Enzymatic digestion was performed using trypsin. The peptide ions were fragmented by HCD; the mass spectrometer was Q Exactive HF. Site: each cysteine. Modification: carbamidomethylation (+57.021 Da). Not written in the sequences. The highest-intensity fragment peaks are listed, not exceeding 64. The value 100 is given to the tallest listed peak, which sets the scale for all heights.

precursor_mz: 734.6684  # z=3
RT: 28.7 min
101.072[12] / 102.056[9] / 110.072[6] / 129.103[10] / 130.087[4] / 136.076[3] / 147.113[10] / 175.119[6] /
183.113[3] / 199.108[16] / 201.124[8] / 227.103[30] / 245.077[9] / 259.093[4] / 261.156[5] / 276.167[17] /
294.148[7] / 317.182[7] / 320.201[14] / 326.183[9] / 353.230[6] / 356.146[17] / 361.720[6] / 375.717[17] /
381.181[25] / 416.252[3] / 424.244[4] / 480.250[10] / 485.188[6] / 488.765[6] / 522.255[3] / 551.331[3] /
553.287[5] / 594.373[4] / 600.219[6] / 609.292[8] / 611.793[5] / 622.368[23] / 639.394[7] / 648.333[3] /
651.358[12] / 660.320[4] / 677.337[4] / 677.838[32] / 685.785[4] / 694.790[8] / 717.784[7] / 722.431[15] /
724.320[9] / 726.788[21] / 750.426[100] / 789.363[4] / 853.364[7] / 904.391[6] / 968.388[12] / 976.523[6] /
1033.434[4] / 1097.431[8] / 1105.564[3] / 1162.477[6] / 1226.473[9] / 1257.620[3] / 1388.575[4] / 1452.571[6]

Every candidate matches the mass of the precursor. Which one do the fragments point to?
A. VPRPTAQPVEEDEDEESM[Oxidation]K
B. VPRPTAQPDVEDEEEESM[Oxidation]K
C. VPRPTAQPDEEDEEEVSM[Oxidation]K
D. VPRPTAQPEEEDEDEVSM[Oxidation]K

Best fit: D

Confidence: high
Annotation:
101.072: Q immonium
102.056: E immonium
129.103: y(1)-H2O
130.087: y(1)-NH3
147.113: y(1)
199.108: int. PT
227.103: int. PE
245.077: int. ED
259.093: int. EE
276.167: b(5)++
294.148: y(2)
317.182: y(3)-CH4SO
353.230: b(3)
356.146: int. PEE
375.717: b(7)++
381.181: y(3)
416.252: y(4)-CH4SO
424.244: b(8)++
480.250: y(4)
485.188: int. PEEE
488.765: b(9)++
551.331: b(5)
553.287: b(10)++
594.373: a(6)
600.219: int. PEEED
609.292: y(5)
622.368: b(6)
651.358: int. PRPTAQ
660.320: y(6)-CH4SO
694.790: y(12)-CH4SO++
717.784: y(12)-H2O++
722.431: a(7)
724.320: y(6)
726.788: y(12)++
750.426: b(7)
789.363: y(7)-CH4SO
853.364: y(7)
904.391: y(8)-CH4SO
968.388: y(8)
976.523: b(9)
1033.434: y(9)-CH4SO
1097.431: y(9)
1105.564: b(10)
1162.477: y(10)-CH4SO
1226.473: y(10)
1388.575: y(12)-CH4SO
1452.571: y(12)